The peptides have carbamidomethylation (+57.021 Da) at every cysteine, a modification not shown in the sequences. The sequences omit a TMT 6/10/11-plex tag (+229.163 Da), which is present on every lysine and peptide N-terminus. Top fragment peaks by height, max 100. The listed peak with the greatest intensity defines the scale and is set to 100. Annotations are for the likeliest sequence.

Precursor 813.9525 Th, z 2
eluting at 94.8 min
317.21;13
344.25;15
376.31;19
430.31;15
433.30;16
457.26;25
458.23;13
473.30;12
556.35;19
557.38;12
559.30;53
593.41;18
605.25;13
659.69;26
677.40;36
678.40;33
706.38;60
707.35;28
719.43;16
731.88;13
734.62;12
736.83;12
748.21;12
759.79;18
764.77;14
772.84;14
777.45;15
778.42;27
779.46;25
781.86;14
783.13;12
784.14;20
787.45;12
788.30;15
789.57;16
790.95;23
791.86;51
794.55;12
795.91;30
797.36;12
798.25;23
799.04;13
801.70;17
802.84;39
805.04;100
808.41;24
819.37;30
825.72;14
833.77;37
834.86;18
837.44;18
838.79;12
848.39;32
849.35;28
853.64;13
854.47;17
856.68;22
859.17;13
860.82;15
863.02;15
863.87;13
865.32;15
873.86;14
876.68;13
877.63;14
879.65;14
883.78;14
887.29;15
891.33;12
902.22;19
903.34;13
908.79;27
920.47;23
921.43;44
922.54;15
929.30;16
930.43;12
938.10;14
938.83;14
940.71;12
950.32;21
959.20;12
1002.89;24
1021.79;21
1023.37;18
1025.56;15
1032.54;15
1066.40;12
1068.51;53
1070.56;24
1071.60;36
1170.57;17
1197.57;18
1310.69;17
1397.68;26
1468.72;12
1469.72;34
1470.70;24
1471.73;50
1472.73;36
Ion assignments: 376.31 y1; 433.30 y2; 593.41 y3; 707.35 y4; 808.41 y5; 921.43 y6; 1068.51 y7; 1197.57 y8; 1310.69 y9; 317.21 b1; 430.31 b2; 559.30 b3; 706.38 b4; 819.37 b5; 920.47 b6; 805.04 parent-H2O²⁺; 922.54 y6+i
Assignment: SLEFITNCGK (confidence 0.99)
Mods: only the fixed ones
Theoretical neutral mass: 1625.8853 Da
Precursor mass error: +3.2 ppm
Matched intensity: 25%
Cleavages seen: 9 of 9
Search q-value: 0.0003
Protein's organism: Homo sapiens
Stretches of unproven order: none

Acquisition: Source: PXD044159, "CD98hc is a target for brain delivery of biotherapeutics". Sample species: Homo sapiens. The study engineers an Fc-based transport vehicle binding CD98hc (SLC3A2) to carry antibodies across the blood-brain barrier, and characterises its kinetics and biodistribution in knock-in mice and cynomolgus monkeys. These runs are TMT-multiplexed proteomics of isolated brain vessels (capillaries), likely used to profile membrane transporter targets such as CD98hc at the blood-brain barrier. The runs are two TMT sets, each split into 8 high-pH fractions. The proteins were cleaved with trypsin. Instrument: Orbitrap Fusion (fragmentation by CID). Fragment tolerance: 0.5 m/z.